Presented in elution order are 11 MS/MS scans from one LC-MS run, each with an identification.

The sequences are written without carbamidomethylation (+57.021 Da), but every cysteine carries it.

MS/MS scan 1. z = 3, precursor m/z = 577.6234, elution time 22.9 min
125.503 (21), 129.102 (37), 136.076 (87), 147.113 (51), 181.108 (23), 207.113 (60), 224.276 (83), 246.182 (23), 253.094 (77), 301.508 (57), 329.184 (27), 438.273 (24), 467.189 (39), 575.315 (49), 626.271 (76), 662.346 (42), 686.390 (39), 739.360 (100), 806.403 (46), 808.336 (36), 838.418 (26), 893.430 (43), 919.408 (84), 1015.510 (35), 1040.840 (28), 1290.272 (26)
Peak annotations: y1-H2O (129.102), y1 (147.113), y3-NH3 (329.184), y6 (575.315), b7 (626.271), y7 (662.346), b8 (739.360), y9 (806.403), b9 (838.418), y10 (893.430)
Possible identities:
  TMGHAGAIVSGSSGTAQAK - strong, 90%
PTMs: none
Precursor error: +3.8 ppm
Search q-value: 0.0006
Neutral mass: 1729.848 Da

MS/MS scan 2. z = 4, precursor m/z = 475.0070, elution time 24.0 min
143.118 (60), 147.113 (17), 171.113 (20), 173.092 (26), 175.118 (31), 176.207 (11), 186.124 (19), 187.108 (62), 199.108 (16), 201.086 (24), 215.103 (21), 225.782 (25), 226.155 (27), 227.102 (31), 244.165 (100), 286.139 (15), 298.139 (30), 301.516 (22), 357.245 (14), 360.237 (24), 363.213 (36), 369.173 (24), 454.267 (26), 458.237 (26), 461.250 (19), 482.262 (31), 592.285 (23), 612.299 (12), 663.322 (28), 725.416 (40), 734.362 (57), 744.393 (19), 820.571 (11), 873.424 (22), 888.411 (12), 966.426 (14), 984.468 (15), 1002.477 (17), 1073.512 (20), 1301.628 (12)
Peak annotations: a2 (143.118), y1 (147.113), b2 (171.113), y2-H2O (226.155), y2 (244.165), int. PEA (298.139), y3 (357.245), y7^2+ (363.213), int. TRAE (458.237), int. PEAAL (482.262), y7 (725.416)
Possible identities:
  VAEETTRAEGKPEAALPK - strong, 90%
PTMs: none
Precursor error: +1.9 ppm
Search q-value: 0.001
Protein's organism: Streptomyces peucetius
Neutral mass: 1895.999 Da

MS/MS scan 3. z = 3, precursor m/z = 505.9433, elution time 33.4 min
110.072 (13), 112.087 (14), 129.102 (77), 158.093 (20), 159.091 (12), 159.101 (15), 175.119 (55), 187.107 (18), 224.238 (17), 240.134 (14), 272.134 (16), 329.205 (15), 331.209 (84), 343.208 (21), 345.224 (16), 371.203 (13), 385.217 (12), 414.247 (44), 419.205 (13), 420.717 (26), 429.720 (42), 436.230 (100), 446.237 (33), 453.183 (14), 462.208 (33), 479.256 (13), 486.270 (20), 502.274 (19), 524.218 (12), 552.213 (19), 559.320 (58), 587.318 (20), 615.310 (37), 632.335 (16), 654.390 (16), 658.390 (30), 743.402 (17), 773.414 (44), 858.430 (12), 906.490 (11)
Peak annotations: Imm-R-NH3 (112.087), y1-NH3 (158.093), y1 (175.119), b2 (272.134), y3 (331.209), b3 (385.217), b7-H2O^2+ (420.717), b7^2+ (429.720), y4 (446.237), b8^2+ (479.256), b4 (486.270), y5 (559.320), a5 (587.318), b5 (615.310), y6 (658.390), b6 (743.402), y7 (773.414), b7 (858.430)
Possible identities:
  RDITEKDVLDGVR - very strong, 99%
PTMs: none
Precursor error: +1.8 ppm
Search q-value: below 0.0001
Protein's organism: Streptomyces peucetius
Neutral mass: 1514.808 Da

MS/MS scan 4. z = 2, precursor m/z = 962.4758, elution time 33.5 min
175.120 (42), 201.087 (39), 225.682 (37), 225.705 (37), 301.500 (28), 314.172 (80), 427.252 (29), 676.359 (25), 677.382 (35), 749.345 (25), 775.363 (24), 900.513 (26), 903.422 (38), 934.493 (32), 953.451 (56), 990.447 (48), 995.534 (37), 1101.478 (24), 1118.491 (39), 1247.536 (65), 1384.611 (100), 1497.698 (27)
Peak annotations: y1 (175.120), b2 (201.087), b3 (314.172), b4 (427.252), y14^2+ (749.345), y7 (775.363), y9 (903.422), b8 (934.493), precursor-H2O^2+ (953.451), y10 (990.447), y11-NH3 (1101.478), y11 (1118.491), y12 (1247.536), y13 (1384.611), y14 (1497.698)
Possible identities:
  EALLLHEQSGAAEAEEAR - very strong, 99%
PTMs: none
Precursor error: +1.9 ppm
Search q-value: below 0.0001
Protein's organism: Streptomyces peucetius
Neutral mass: 1922.937 Da

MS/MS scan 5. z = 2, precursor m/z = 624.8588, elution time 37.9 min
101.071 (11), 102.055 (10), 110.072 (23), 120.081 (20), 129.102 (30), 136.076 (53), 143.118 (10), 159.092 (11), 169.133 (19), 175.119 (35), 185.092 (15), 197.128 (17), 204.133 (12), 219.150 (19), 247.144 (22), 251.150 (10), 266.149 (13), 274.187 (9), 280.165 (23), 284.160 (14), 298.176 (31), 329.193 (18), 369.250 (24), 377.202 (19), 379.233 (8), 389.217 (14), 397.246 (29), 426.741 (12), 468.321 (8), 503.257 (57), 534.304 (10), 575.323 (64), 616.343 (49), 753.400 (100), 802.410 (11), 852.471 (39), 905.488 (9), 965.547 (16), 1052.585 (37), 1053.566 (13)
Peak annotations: Imm-E (102.055), Imm-H (110.072), a2 (169.133), y1 (175.119), int. PS (185.092), b2 (197.128), int. HL (251.150), b3-H2O (266.149), int. PSL-H2O (280.165), b3 (284.160), int. PSL (298.176), a4 (369.250), y7^2+ (377.202), b4-H2O (379.233), b4 (397.246), y8^2+ (426.741), y5 (503.257), int. PSLVH (534.304), y11^2+ (575.323), y6 (616.343), y7 (753.400), y8 (852.471), y9 (965.547), y10 (1052.585)
Possible identities:
  VPSLVHLGAAER - very strong, 99%
PTMs: none
Precursor error: +3.5 ppm
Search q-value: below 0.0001
Neutral mass: 1247.703 Da

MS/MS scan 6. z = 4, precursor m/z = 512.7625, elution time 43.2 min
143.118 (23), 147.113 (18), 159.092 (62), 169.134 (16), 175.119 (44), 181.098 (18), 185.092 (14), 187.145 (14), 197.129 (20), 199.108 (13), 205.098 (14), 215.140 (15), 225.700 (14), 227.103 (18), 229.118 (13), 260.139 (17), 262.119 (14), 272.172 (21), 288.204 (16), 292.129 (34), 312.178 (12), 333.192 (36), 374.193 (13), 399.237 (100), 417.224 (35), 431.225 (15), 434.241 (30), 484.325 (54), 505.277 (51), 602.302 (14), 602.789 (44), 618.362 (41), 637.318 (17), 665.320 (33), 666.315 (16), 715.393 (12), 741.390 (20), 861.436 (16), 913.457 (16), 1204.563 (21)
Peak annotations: y1 (147.113), Imm-W (159.092), b2 (292.129), y2 (333.192), int. VHH (374.193), b7^2+ (431.225), y3 (434.241), y4 (505.277), b10^2+ (602.789), y5 (618.362), a5 (637.318), b5 (665.320), b7 (861.436), b10 (1204.563)
Possible identities:
  YQVHHPVLDDPELATWK - very strong, 99%
PTMs: none
Precursor error: +2.2 ppm
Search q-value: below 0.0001
Neutral mass: 2047.021 Da

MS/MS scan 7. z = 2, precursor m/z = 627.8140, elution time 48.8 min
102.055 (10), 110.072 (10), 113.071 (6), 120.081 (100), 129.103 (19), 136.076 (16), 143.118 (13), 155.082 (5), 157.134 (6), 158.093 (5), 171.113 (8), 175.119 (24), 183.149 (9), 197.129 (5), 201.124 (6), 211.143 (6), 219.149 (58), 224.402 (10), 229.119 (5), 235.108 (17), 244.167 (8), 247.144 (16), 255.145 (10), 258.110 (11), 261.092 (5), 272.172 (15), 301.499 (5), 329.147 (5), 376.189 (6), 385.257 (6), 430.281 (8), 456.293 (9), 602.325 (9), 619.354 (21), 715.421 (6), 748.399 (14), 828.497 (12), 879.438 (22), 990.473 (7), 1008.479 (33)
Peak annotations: Imm-E (102.055), Imm-F (120.081), Imm-Y (136.076), y1-NH3 (158.093), y1 (175.119), int. LP-CO (183.149), int. VE-CO (201.124), int. LP (211.143), a2 (219.149), int. VE (229.119), int. YA (235.108), b2 (247.144), y2-NH3 (255.145), int. EM (261.092), y2 (272.172), b3 (376.189), y3 (385.257), y4 (456.293), y5-NH3 (602.325), y5 (619.354), y6 (748.399), y7 (879.438), y8-H2O (990.473), y8 (1008.479)
Possible identities:
  FVEMEYALPR - very strong, 99%
PTMs: none
Precursor error: +1.6 ppm
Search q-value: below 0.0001
Protein's organism: Streptomyces peucetius
Neutral mass: 1253.613 Da

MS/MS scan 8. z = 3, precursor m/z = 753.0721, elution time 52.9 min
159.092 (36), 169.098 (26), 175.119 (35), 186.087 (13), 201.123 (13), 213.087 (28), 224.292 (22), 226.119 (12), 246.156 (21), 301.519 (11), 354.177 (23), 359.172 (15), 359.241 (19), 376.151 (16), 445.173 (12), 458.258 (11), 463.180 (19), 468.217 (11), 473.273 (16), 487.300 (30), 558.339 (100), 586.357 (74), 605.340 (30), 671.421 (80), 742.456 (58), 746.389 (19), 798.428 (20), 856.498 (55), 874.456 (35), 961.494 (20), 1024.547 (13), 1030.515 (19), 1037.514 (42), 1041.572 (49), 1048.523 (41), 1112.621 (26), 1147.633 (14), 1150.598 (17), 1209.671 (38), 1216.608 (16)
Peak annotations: int. PA (169.098), y1 (175.119), int. GQ (186.087), int. PD (213.087), int. PAG (226.119), y2 (246.156), int. PAGQ (354.177), y3 (359.241), int. PDY (376.151), int. PDYS (463.180), int. PAGQN (468.217), b5 (473.273), y4 (487.300), y5 (558.339), b6 (586.357), y12^2+ (605.340), y6 (671.421), y7 (742.456), b8 (798.428), y8 (856.498), b9 (961.494), y10-NH3 (1024.547), b10-H2O (1030.515), y10 (1041.572), b10 (1048.523), y11 (1112.621), y12 (1209.671), b12 (1216.608)
Possible identities:
  KSSGLLPDYSPAGQNALAQLAR - very strong, 99%
PTMs: none
Precursor error: +3.6 ppm
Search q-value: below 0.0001
Neutral mass: 2256.194 Da

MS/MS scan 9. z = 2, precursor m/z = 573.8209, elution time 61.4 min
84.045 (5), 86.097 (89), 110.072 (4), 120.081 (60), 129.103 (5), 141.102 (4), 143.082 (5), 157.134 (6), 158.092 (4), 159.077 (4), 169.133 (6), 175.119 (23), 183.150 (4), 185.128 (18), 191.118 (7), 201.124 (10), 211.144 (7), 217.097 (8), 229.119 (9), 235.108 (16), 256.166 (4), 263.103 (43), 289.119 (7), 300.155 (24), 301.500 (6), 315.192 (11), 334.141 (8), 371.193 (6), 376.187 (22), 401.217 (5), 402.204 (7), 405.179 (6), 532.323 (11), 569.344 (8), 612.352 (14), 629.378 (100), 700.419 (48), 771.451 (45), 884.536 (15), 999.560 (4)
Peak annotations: Imm-L/I (86.097), Imm-F (120.081), int. AA (143.082), int. LA-CO (157.134), y1-NH3 (158.092), y1 (175.119), int. PL-CO (183.150), int. LA (185.128), int. DL-CO (201.124), int. PL (211.144), int. DL (229.119), a2 (235.108), int. LAA (256.166), b2 (263.103), int. DLA (300.155), y5^2+ (315.192), int. DLAA (371.193), b3 (376.187), y4 (532.323), y5-NH3 (612.352), y5 (629.378), y6 (700.419), y7 (771.451), y8 (884.536), y9 (999.560)
Possible identities:
  FDLAAPPLFR - very strong, 99%
PTMs: none
Precursor error: +3.4 ppm
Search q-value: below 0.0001
Neutral mass: 1145.627 Da

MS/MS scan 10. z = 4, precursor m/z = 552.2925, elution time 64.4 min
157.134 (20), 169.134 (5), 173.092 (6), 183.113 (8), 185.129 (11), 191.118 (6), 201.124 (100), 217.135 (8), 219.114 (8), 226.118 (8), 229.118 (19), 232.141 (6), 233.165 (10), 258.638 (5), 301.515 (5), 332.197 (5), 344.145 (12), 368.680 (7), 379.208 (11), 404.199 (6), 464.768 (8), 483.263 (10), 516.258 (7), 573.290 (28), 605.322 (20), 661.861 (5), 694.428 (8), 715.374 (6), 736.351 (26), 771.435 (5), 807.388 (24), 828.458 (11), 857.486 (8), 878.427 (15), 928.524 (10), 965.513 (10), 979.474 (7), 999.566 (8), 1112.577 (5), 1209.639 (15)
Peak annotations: int. AT (173.092), a2 (201.124), b2 (229.118), y2 (232.141), y4^2+ (258.638), b3 (344.145), y6^2+ (368.680), y3 (379.208), y7^2+ (404.199), y5 (573.290), y6 (736.351), y7 (807.388), y8 (878.427), y9 (979.474)
Possible identities:
  DLDLLRPVYAATAAYGHFGR - very strong, 99%
PTMs: none
Precursor error: +3.5 ppm
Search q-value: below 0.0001
Protein's organism: Streptomyces peucetius
Neutral mass: 2205.141 Da

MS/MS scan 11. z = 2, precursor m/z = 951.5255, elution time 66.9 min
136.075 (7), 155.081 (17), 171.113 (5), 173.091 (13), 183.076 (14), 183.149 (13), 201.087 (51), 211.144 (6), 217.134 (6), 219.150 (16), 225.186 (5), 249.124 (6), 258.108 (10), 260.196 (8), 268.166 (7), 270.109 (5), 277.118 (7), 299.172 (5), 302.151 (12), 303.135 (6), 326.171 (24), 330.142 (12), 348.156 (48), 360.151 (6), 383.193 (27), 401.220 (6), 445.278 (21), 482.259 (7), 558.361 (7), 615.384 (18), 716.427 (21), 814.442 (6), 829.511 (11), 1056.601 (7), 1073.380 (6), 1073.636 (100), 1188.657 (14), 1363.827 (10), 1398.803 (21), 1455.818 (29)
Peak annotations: int. GP (155.081), int. GI (171.113), a2 (173.091), b2-H2O (183.076), int. PL-CO (183.149), b2 (201.087), int. PL (211.144), y2 (260.196), int. GPL (268.166), int. IGQ (299.172), int. PLD (326.171), b3-H2O (330.142), b3 (348.156), int. GPLD (383.193), int. FVGP (401.220), y4 (445.278), y5 (558.361), y6 (615.384), y7 (716.427), y8 (829.511), y10-NH3 (1056.601), y10 (1073.636), y11 (1188.657), y13 (1398.803), y14 (1455.818)
Possible identities:
  EAFVGPLDPFLTGIGQLK - very strong, 99%
PTMs: none
Precursor error: +3.5 ppm
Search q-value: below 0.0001
Neutral mass: 1901.036 Da

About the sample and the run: The sample comes from Streptomyces peucetius subsp. caesius. Peptides were generated by digestion with trypsin. Acquisition: HCD on Q Exactive HF.